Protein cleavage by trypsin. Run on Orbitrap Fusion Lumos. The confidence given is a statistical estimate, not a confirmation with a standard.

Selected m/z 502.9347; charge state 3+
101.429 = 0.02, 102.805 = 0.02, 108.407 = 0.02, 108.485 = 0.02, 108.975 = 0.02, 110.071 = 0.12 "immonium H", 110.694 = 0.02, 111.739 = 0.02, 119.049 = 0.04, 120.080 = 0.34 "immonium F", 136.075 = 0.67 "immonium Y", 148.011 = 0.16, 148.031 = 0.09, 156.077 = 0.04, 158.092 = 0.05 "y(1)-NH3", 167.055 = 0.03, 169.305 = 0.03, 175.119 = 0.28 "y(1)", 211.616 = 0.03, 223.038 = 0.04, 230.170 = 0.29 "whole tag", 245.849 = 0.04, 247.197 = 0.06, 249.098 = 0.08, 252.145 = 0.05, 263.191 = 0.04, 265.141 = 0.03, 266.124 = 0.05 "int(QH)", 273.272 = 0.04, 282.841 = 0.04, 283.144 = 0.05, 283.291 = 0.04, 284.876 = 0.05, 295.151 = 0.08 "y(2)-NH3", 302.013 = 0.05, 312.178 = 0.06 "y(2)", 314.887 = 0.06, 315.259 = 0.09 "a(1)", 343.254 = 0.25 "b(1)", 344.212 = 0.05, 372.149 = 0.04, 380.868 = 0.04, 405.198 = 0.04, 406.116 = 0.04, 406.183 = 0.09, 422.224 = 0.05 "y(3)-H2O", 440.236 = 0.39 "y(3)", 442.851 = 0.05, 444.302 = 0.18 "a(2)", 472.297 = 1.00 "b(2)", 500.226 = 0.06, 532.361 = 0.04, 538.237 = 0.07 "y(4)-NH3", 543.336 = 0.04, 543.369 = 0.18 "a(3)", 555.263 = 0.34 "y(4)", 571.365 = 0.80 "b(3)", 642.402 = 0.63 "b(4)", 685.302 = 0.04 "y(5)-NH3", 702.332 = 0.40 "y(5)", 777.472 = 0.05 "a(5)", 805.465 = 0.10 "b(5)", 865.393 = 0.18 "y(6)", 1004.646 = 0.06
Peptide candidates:
  (+229.16)-LEVAYFDQHR: firm
Cleavages seen: 9 of 9